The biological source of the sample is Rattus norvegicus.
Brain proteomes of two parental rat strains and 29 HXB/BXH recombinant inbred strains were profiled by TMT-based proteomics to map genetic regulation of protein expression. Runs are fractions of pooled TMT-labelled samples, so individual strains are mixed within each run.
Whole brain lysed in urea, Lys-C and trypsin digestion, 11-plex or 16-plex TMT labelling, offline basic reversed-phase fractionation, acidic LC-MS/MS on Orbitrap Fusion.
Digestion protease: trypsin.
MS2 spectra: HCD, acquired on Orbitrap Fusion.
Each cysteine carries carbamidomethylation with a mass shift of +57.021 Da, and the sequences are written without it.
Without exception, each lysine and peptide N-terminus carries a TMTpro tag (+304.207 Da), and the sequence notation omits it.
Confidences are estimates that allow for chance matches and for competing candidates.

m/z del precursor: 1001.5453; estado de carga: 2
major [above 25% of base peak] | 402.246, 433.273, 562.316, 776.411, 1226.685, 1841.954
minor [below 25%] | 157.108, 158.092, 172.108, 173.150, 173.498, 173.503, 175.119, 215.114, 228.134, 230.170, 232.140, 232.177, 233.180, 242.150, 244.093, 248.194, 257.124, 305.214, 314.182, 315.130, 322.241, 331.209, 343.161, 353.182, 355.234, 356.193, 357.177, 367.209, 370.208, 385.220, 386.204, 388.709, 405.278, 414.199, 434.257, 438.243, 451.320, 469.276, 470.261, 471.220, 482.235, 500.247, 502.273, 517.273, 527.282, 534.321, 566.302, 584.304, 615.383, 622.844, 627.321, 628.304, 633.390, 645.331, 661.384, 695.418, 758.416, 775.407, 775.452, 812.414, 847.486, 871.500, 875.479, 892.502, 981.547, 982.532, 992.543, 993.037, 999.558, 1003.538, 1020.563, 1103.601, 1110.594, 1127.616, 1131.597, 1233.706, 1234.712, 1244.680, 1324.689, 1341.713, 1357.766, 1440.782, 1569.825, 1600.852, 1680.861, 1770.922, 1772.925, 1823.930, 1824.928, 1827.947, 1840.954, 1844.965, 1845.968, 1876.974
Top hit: QEVDVQQLIQDAVGR
Match confidence: very strong, 99%
Other contenders: n/a
Modifications: only the fixed ones
Precursor mass error: -2.8 ppm
Protein match: Gasdermin E (Gsdme, F1MAG0)
Location: 121-135
Residues whose order the peaks leave open: none
Explained peaks: 175.119 = y1, 232.140 = y2, 331.209 = y3, 402.246 = y4, 517.273 = y5, 645.331 = y6, 758.416 = y7, 871.500 = y8, 999.558 = y9, 1127.616 = y10, 1226.685 = y11, 1341.713 = y12, 1440.782 = y13, 1569.825 = y14, 433.273 = b1, 562.316 = b2, 661.384 = b3, 776.411 = b4, 875.479 = b5, 1003.538 = b6, 1131.597 = b7, 1244.680 = b8, 1357.766 = b9, 1600.852 = b11, 157.108 = y1-H2O, 158.092 = y1-NH3, 215.114 = y2-NH3, 314.182 = y3-NH3, 385.220 = y4-NH3, 500.247 = y5-NH3, 627.321 = y6-H2O, 628.304 = y6-NH3, 981.547 = y9-H2O, 982.532 = y9-NH3, 1110.594 = y10-NH3, 1324.689 = y12-NH3, 405.278 = a1, 534.321 = a2, 633.390 = a3, 847.486 = a5, 1103.601 = a7, 992.543 = p-H2O(2+), 993.037 = p-NH3(2+), 228.134 = internal VQ, 242.150 = internal QL, 244.093 = internal QD, 257.124 = internal QQ, 315.130 = internal QDA, 343.161 = internal DVQ, 355.234 = internal QLI, 356.193 = internal VQQ, 357.177 = internal IQD, 370.208 = internal QQL, 414.199 = internal QDAV, 469.276 = internal VQQL, 470.261 = internal LIQD, 471.220 = internal DVQQ, 305.214 = cleaved tag